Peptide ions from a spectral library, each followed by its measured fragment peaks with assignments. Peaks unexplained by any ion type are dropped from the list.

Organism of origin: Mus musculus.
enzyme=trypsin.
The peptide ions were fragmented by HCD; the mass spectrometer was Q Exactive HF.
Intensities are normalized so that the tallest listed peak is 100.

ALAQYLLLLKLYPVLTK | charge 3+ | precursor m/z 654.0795
(129.102 32%) y1-H2O
(130.087 7%) y1-NH3
(136.076 17%) immonium Y
(147.113 11%) y1
(157.134 100%) a2
(169.133 4%) PV-CO internal
(185.129 39%) b2
(187.144 4%) LT-CO internal
(197.129 9%) PV internal
(199.181 7%) LL-CO internal
(200.103 20%) AQ internal
(215.139 5%) LT internal
(227.175 7%) LL internal
(248.161 16%) y2
(249.160 12%) YL-CO internal
(256.165 5%) b3
(277.155 10%) YL internal
(292.128 5%) QY internal
(310.212 5%) PVL internal
(361.244 11%) y3
(363.166 11%) AQY internal
(390.239 8%) YLL internal
(476.250 6%) LAQY internal
(503.321 4%) YLLL internal
(557.366 22%) y5
(650.938 4%) y11++
(702.418 6%) y6-H2O
(720.428 12%) y6
(789.006 5%) y13++
(789.510 6%) y13++ 13C
(815.501 4%) y7-H2O
(833.515 11%) y7
(844.528 5%) y14-NH3++
(888.557 8%) y15++
(889.053 10%) y15++ 13C
(961.614 10%) y8
(1074.699 8%) y9
(1187.779 4%) y10
(1188.777 5%) y10 13C
Certainty: 99%

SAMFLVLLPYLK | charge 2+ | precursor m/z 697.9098
(120.081 100%) immonium F
(129.102 19%) y1-H2O
(130.086 6%) y1-NH3
(131.082 9%) a2
(136.076 25%) immonium Y
(147.113 7%) y1
(159.077 7%) b2
(260.198 15%) y2
(290.117 18%) b3
(326.244 8%) LVL internal
(360.228 6%) FLV internal
(374.207 23%) LPY internal
(392.203 6%) MFL internal
(520.314 58%) y4
(633.400 14%) y5
(746.481 14%) y6
(845.549 12%) y7
(958.630 10%) y8
Certainty: 99%

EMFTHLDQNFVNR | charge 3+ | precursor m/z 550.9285
(120.081 100%) immonium F
(158.092 5%) y1-NH3
(175.119 21%) y1
(219.150 9%) FV-CO internal
(223.155 7%) HL-CO internal
(233.095 11%) a2
(239.115 14%) TH internal
(243.080 4%) b2-H2O
(247.145 4%) FV internal
(249.123 4%) FT internal
(251.150 7%) HL internal
(272.136 11%) y2-NH3
(289.162 25%) y2
(352.198 4%) THL internal
(366.176 5%) HLD internal
(368.171 4%) FTH-H2O internal
(386.182 7%) FTH internal
(388.230 38%) y3
(535.299 19%) y4
(563.275 3%) y9-NH3++
(571.788 7%) y9++
(628.257 7%) b5-H2O
(632.310 5%) y5-NH3
(649.343 10%) y5
(741.339 5%) b6-H2O
(760.371 7%) y6-NH3
(777.393 6%) y6
(856.364 10%) b7-H2O
(875.407 5%) y7-NH3
(892.422 7%) y7
(984.426 4%) b8-H2O
(988.488 4%) y8-NH3
(1005.514 7%) y8
Certainty: 99%